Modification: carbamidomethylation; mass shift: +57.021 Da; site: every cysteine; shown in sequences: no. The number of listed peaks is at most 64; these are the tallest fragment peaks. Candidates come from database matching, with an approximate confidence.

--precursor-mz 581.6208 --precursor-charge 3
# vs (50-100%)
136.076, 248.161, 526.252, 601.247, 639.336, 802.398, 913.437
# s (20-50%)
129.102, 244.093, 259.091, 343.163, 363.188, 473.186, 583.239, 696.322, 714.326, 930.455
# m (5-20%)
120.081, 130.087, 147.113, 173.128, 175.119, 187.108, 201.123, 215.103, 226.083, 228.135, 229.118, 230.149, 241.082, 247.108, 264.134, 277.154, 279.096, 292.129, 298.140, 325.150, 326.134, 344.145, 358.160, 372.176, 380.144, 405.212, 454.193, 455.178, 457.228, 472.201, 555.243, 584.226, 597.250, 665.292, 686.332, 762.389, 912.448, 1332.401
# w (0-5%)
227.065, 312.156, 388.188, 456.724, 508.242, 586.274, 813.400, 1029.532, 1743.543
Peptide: QDVEELVQYIYDTK 99%
Modified residues: none | Share of listed intensity explained: 91%
Assigned peaks:
  147.113 y1
  248.161 y2
  363.188 y3
  526.252 y4
  639.336 y5
  802.398 y6
  930.455 y7
  1029.532 y8
  244.093 b2
  343.163 b3
  472.201 b4
  601.247 b5
  714.326 b6
  813.400 b7
  129.102 y1-H2O
  130.087 y1-NH3
  230.149 y2-H2O
  508.242 y4-H2O
  912.448 y7-H2O
  913.437 y7-NH3
  456.724 y7-H2O++
  226.083 b2-H2O
  227.065 b2-NH3
  325.150 b3-H2O
  326.134 b3-NH3
  454.193 b4-H2O
  455.178 b4-NH3
  583.239 b5-H2O
  584.226 b5-NH3
  696.322 b6-H2O
  686.332 a6
  187.108 internal-DV-CO
  201.123 internal-VE-CO
  215.103 internal-DV
  228.135 internal-VQ
  229.118 internal-VE
  241.082 internal-EE-H2O
  259.091 internal-EE
  264.134 internal-QY-CO
  277.154 internal-YI
  279.096 internal-YD
  292.129 internal-QY
  344.145 internal-DVE
  358.160 internal-VEE
  372.176 internal-EEL
  380.144 internal-YDT
  405.212 internal-QYI
  473.186 internal-DVEE
  555.243 internal-YIYD
  136.076 Y immonium

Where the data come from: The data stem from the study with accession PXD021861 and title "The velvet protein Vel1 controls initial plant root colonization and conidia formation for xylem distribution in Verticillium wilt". Organism(s): Verticillium dahliae JR2. The sample: strain: JR2; material: mycelium; medium: potato dextrose medium; time: 72 h growth; extract: GFP-Trap affinity pull-down. The peptides result from digestion with trypsin. Instrument = Q Exactive HF. Charge deconvolution was applied to those fragments whose charge was readable.